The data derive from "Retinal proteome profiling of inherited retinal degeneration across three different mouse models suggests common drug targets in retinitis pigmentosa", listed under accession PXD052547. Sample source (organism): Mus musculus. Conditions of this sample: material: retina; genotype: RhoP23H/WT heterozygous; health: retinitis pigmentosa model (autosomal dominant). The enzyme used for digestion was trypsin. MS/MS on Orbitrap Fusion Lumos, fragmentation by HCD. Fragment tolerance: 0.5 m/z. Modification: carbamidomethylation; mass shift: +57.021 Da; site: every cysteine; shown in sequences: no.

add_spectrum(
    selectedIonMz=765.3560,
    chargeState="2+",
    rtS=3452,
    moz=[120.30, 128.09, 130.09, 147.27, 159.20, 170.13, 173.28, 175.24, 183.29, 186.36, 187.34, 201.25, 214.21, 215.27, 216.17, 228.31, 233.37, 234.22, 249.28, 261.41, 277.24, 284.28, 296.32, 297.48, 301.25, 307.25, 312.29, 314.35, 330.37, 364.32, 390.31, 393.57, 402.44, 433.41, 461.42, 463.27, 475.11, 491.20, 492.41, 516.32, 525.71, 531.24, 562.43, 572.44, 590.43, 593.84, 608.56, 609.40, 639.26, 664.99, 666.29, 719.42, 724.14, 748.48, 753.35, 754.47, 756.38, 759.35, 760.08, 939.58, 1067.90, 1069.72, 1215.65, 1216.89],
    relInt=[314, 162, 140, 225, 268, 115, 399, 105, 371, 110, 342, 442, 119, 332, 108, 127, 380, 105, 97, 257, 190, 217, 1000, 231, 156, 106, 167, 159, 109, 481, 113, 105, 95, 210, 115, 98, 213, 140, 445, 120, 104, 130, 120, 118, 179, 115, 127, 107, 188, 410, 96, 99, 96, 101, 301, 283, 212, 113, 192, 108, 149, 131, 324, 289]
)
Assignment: VTLFEGENFQGCK selected as M+1
Confidence: 75%
Also possible: VTLFEGEN(deam)FQGCK (confidence 10%)
The 1 Da shift has two readings: isotope or deamidation.
Organism: Mus musculus
Assignments (best match): b3-H2O 296.32 | y3 364.32 | y4 492.41 | b2 201.25 | y11^2 664.99 | a2 173.28 | b2-H2O 183.29 | y10 1215.65 | imm. F 120.30 | y6 753.35 | y1 147.27 | a4 433.41 | b5 590.43 | b3 314.35 | y10^2 608.56 | a5 562.43 | b5-H2O 572.44 | b4 461.42 | y8 939.58 | y2 307.25 | a7 748.48